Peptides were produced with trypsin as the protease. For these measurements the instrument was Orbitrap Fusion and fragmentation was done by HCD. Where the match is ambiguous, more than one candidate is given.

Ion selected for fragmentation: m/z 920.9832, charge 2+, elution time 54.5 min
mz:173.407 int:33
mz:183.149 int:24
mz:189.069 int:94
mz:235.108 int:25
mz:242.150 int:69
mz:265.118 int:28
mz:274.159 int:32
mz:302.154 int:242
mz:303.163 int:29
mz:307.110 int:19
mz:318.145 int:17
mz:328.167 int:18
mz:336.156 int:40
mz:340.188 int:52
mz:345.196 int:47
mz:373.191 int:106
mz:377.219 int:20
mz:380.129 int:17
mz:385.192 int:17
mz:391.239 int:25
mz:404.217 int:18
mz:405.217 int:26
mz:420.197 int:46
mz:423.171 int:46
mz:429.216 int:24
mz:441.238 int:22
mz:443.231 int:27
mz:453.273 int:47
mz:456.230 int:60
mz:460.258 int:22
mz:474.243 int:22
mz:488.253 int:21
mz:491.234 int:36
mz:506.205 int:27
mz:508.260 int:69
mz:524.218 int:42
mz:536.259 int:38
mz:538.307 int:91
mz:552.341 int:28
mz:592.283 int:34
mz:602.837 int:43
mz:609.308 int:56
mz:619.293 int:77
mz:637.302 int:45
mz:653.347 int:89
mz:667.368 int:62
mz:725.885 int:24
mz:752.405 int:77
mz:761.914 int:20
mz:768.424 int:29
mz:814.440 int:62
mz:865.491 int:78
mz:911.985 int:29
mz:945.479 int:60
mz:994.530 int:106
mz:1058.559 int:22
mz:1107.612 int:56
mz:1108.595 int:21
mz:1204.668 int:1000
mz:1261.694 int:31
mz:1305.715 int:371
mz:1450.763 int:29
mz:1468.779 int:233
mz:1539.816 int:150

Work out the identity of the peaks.
y3+ +MLK (391.24), y4+ +F (538.31), y6+ +VD (752.41), y7+ +I (865.49), y8+ +E (994.53), y9+ +I (1107.61), y10+ +P (1204.67), y10++ (602.84), y11+ +T (1305.72), y12+ +Y (1468.78), y13+ +A (1539.82), b2+ +MG (189.07), b3+ +I (302.15), b4+ +A (373.19), b5+ +Y (536.26), b6+ +T (637.30), y12-H2O+ (1450.76), y12-H2O++ (725.89), b6-H2O+ (619.29), a3+ (274.16), a4+ (345.20), a5+ (508.26), a6+ (609.31), precursor-H2O++ (911.99), internal-AY (235.11), internal-GIA (242.15), internal-YT (265.12), internal-AYT-H2O (318.15), internal-AYT (336.16), internal-PIE (340.19), internal-GIAY (405.22), internal-TPIE (441.24), internal-PIEI (453.27), internal-PIEIV (552.34), internal-PIEIVD (667.37)

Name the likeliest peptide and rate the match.
MGIAYTPIEIVDFMLK (secure, 99%)

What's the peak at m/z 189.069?
Ion b2+ is the peak at m/z 189.069: the first 2 residues (MG), charge 1+.

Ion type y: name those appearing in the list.
y3, y4, y6, y7, y8, y9, y10, y11, y12 and y13.

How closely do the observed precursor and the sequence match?
That is an error of +0.2 ppm, since the calculated m/z is 920.9830.

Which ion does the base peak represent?
Ion y10+ is the peak at m/z 1204.668: the last 10 residues (PIEIVDFMLK), charge 1+.